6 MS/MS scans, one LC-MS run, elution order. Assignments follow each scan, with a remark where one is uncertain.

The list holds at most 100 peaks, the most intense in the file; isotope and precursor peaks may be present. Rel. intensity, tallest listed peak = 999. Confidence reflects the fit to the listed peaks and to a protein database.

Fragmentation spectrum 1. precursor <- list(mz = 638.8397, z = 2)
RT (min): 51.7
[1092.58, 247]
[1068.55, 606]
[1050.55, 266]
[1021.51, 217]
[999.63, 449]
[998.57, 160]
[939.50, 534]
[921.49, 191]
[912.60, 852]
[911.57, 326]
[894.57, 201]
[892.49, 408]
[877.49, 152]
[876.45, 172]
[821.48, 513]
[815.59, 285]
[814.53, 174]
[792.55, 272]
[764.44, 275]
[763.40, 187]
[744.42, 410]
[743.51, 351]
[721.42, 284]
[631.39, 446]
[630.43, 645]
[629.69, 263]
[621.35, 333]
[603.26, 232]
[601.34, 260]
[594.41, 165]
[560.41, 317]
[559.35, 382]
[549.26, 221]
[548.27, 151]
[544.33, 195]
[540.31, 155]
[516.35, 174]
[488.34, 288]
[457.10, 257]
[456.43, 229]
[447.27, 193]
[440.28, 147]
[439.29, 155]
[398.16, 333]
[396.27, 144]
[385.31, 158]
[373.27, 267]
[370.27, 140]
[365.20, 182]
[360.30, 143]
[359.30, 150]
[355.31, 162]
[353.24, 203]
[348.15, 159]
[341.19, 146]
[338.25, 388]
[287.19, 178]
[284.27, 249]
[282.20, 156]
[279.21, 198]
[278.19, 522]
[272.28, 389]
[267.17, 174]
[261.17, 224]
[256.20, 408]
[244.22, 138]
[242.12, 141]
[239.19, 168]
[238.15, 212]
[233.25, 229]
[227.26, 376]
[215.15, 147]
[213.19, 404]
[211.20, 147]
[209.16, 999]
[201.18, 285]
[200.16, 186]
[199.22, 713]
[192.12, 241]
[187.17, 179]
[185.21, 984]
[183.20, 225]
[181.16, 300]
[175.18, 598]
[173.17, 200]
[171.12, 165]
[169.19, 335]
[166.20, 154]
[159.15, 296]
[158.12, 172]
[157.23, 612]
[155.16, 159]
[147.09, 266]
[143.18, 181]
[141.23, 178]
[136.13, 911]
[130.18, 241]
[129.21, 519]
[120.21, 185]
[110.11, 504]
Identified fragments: 175.18 (y1); 359.30 (y3); 488.34 (y4); 559.35 (y5); 630.43 (y6); 743.51 (y7); 814.53 (y8); 911.57 (y9); 456.43 (y9^2); 998.57 (y10); 278.19 (b2); 365.20 (b3); 157.23 (y1-18); 894.57 (y9-17); 261.17 (b2-17); 348.15 (b3-17); 516.35 (b5-17)
Call: YNSPALAAEAIR picked at isotope +1 - 99%
Modifications: none
Calculated monoisotopic mass: 1274.6619 Da
Explained intensity: 18%
Order not fixed by the main ion series: Y1-N2, A10-I11

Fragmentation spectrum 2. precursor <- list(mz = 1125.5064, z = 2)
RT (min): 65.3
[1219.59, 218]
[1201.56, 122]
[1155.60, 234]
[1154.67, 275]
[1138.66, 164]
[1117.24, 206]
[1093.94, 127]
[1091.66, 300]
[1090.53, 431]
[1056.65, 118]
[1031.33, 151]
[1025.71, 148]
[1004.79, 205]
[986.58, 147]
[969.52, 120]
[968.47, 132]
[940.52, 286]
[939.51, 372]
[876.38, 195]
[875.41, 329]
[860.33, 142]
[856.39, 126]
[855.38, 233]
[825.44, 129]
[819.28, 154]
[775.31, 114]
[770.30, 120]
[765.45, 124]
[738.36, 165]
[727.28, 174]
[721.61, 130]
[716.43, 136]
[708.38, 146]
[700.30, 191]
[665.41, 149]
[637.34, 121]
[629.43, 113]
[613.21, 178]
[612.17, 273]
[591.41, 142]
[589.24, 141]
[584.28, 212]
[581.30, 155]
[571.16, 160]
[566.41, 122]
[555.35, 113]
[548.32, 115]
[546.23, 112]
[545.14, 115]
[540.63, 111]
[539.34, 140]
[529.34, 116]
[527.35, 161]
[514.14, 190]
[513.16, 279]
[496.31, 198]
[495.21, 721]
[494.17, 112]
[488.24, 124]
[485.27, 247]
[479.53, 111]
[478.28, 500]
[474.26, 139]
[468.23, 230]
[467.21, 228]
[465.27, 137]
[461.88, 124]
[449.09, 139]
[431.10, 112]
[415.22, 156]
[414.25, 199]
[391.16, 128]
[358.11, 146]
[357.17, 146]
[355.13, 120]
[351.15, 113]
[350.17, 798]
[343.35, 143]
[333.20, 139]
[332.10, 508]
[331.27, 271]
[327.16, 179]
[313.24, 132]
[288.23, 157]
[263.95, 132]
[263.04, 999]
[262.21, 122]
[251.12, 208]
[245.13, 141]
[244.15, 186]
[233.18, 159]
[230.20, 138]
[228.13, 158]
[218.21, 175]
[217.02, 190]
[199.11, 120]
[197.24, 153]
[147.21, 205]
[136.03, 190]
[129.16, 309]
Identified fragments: 147.21 (y1); 218.21 (y2); 331.27 (y3); 494.17 (y4); 738.36 (y6); 825.44 (y7); 939.51 (y9); 1154.67 (y11); 263.04 (b2); 350.17 (b3); 513.16 (b4); 612.17 (b5); 727.28 (b6); 855.38 (b7); 968.47 (b8); 129.16 (y1-18); 313.24 (y3-18); 332.10 (b3-18); 495.21 (b4-18); 584.28 (a5); 136.03 (imm Y); 351.15 (b3 M+1); 496.31 (b4-18 M+1); 856.39 (b7 M+1); 940.52 (y9 M+1); 1155.60 (y11 M+1)
Call: M[+15.9949]DSYVDQLQSQGGSMIM[+31.9898]LAK - 75% / M[+15.9949]DSYVDQLQSQGGSM[+31.9898]IMLAK - 10%

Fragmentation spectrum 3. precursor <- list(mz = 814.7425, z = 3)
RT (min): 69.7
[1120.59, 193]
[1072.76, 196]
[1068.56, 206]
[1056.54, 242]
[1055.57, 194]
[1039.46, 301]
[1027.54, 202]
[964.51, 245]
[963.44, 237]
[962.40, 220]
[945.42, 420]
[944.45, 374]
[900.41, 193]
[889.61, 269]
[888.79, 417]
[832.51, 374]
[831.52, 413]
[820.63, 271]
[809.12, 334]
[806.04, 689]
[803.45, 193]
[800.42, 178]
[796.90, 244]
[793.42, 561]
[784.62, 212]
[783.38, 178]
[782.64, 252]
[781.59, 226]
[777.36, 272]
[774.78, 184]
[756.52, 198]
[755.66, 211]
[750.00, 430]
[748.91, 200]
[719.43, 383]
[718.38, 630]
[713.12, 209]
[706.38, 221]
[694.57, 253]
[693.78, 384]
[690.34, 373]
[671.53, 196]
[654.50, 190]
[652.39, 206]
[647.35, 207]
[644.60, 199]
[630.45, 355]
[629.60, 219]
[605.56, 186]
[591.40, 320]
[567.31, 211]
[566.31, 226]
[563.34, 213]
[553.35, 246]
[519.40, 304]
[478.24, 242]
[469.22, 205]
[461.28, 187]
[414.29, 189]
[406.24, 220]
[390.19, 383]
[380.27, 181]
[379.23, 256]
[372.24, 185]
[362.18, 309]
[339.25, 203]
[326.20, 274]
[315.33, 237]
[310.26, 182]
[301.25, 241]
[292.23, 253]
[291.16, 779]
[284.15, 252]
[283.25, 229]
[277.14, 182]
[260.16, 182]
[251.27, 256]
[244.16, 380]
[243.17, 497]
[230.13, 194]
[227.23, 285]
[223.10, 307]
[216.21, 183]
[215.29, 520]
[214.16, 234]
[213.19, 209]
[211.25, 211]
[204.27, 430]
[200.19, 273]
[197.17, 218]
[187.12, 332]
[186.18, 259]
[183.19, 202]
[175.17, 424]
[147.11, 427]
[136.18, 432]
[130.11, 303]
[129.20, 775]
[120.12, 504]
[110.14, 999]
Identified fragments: 147.11 (y1); 204.27 (y2); 291.16 (y3); 406.24 (y4); 519.40 (y5); 260.16 (y5^2); 647.35 (y6); 718.38 (y7); 831.52 (y8); 944.45 (y9); 605.56 (y11^2); 755.66 (y14^2); 888.79 (y16^2); 945.42 (y17^2); 630.45 (y17^3); 243.17 (b2); 390.19 (b3); 803.45 (b6); 566.31 (b9^2); 806.04 (b13^2); 186.18 (y2-18); 796.90 (b13-18^2); 362.18 (a3); 110.14 (imm H); 136.18 (imm Y); 719.43 (y7 M+1)
Call: LEM[+15.9949]YLHEAQTHQLLAQLDSGK picked at isotope +1 - 98%
Modifications: oxidation on M3
Calculated monoisotopic mass: 2440.2057 Da
Explained intensity: 34%
Order not fixed by the main ion series: L1-E2, A8-Q9, H11-Q12

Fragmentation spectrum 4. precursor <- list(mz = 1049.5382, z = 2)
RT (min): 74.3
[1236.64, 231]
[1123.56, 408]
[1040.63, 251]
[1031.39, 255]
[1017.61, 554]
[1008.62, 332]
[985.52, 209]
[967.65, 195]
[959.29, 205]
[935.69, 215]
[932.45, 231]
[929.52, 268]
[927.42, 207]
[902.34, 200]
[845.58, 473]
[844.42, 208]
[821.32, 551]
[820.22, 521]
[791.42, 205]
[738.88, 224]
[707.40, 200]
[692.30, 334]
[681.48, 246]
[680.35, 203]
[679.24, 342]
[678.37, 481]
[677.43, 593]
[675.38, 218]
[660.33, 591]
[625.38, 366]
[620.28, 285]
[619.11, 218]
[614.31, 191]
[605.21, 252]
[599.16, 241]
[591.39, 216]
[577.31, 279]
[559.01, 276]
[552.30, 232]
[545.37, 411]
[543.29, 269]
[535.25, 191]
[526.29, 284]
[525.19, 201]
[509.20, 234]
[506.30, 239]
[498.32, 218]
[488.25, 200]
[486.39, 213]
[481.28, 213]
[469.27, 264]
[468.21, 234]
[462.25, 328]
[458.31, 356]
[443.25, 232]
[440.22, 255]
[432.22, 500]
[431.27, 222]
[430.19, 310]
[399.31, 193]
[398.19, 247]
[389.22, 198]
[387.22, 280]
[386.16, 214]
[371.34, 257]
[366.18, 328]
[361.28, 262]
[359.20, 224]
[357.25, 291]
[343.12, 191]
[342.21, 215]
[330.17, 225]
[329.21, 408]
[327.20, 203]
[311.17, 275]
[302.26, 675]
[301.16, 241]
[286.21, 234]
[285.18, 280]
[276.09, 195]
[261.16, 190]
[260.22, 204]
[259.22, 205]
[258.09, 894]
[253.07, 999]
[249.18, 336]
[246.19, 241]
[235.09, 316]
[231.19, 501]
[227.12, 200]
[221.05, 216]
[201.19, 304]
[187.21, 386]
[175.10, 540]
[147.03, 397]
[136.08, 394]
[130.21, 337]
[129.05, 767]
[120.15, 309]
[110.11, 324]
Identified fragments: 147.03 (y1); 361.28 (y3); 432.22 (y4); 545.37 (y5); 660.33 (y6); 845.58 (y7); 1008.62 (y8); 1123.56 (y9); 1236.64 (y10); 249.18 (b2); 506.30 (b5); 605.21 (b6); 129.05 (y1-18); 488.25 (b5-18); 844.42 (b8-18); 221.05 (a2); 577.31 (a6); 1040.63 (p-18^2); 136.08 (imm Y)
Call: FTAEGVQEIDYK[+57.0215]DIATLK - 75%

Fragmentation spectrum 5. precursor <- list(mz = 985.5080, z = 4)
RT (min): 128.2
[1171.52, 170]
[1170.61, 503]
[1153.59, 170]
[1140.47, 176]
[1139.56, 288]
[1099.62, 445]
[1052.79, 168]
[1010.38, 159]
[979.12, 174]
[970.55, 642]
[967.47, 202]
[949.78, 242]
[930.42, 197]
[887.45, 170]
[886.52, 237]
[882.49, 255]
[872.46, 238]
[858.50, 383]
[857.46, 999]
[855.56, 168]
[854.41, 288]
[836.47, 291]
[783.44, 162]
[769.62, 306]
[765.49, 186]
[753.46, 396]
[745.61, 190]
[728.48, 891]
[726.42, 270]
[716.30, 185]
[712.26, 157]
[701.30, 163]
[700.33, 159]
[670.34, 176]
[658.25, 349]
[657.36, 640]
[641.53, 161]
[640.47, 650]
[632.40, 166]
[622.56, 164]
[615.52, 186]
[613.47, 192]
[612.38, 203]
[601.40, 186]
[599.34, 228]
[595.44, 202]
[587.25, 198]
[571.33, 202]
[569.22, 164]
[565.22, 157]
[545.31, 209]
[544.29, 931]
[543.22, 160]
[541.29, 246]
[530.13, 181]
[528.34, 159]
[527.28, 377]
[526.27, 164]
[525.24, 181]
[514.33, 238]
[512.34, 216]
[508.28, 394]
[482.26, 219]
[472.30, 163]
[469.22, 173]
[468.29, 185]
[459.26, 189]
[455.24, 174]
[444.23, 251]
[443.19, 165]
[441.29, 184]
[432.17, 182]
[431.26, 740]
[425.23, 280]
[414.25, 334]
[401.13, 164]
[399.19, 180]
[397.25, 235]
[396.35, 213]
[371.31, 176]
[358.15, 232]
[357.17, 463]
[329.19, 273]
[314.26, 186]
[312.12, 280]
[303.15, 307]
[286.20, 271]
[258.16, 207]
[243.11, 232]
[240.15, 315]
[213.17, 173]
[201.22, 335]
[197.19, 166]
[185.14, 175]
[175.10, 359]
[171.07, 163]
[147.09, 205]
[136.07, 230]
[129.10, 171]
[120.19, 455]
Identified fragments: 175.10 (y1); 303.15 (y2); 431.26 (y3); 544.29 (y4); 657.36 (y5); 728.48 (y6); 857.46 (y7); 970.55 (y8); 1099.62 (y9); 1170.61 (y10); 201.22 (b2); 258.16 (b3); 357.17 (b4); 527.28 (b6); 640.47 (b7); 753.46 (b8); 882.49 (b9); 1139.56 (b11); 1153.59 (y10-17); 240.15 (b3-18); 612.38 (a7); 329.19 (a4 or y5^2); 120.19 (imm F); 432.17 (y3 M+1); 528.34 (b6 M+1); 545.31 (y4 M+1); 641.53 (b7 M+1); 658.25 (y5 M+1); 858.50 (y7 M+1); 1140.47 (b11 M+1); 1171.52 (y10 M+1)
Call: ISGVLGLLEQEPDVFLQSGAQADDGEVAEIEALIQQR picked at isotope +1 - 40% / ISGVLGLLEQEPDVFLQSGAQANDGEVAEIEALIQQR picked at isotope +2 - 20% / ISGVLGLLEQEPDVFLQSGAQAN[+0.9840]DGEVAEIEALIQQR picked at isotope +1 - 15%

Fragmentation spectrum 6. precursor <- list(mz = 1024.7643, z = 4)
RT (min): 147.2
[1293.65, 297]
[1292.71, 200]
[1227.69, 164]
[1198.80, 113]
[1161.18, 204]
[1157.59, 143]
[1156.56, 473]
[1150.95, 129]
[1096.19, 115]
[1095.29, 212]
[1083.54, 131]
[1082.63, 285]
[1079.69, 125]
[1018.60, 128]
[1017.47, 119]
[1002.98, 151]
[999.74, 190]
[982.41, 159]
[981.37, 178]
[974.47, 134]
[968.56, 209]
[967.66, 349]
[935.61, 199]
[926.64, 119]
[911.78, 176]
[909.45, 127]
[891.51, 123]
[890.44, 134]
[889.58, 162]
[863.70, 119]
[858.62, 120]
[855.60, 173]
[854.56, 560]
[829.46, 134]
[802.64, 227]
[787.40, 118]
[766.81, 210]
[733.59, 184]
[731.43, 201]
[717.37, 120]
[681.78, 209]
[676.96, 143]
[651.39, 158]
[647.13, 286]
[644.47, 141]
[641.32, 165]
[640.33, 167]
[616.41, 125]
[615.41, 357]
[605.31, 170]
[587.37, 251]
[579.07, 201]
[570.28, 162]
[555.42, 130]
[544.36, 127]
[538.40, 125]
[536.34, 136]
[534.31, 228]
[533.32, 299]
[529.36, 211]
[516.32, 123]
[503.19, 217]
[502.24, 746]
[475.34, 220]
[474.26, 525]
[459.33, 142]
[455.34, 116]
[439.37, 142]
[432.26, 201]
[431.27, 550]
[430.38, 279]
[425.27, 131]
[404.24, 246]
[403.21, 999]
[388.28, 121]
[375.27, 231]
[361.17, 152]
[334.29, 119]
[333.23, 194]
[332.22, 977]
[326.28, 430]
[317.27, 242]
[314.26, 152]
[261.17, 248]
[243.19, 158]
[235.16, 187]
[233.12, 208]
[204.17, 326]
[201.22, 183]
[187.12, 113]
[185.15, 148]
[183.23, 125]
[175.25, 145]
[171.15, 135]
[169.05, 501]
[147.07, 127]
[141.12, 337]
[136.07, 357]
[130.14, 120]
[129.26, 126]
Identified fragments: 147.07 (y1); 204.17 (y2); 317.27 (y3); 430.38 (y4); 529.36 (y5); 644.47 (y6); 854.56 (y8); 967.66 (y9); 1082.63 (y10); 647.13 (y12^2); 169.05 (b2); 332.22 (b3); 403.21 (b4); 502.24 (b5); 615.41 (b6); 787.40 (b8); 187.12 (y2-17); 141.12 (a2); 375.27 (a4); 474.26 (a5); 587.37 (a6); 136.07 (imm Y); 404.24 (b4 M+1); 503.19 (b5 M+1); 616.41 (b6 M+1); 855.60 (y8 M+1); 968.56 (y9 M+1); 1083.54 (y10 M+1)
Call: APYAVIGDATEEQHLSLHDNHFDNQPIDLPLDVLLGK picked at isotope +1 - 30% / APYAVIGDATEEQHLSLHDNHFDN[+0.9840]QPIDLPLDVLLGK - 20% / APYAVIGDATEEQHLSLHDN[+0.9840]HFDNQPIDLPLDVLLGK - 15% / APYAVIGDATEEQHLSLHDNHFDNQ[+0.9840]PIDLPLDVLLGK - 10%

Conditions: Experimental condition: organism: Salmonella enterica serovar Typhimurium; material: cells; medium: M9CA medium with glucose. Proteolysis: trypsin. Recorded on Orbitrap Fusion Lumos. Fragment m/z values are accurate only to about 0.5.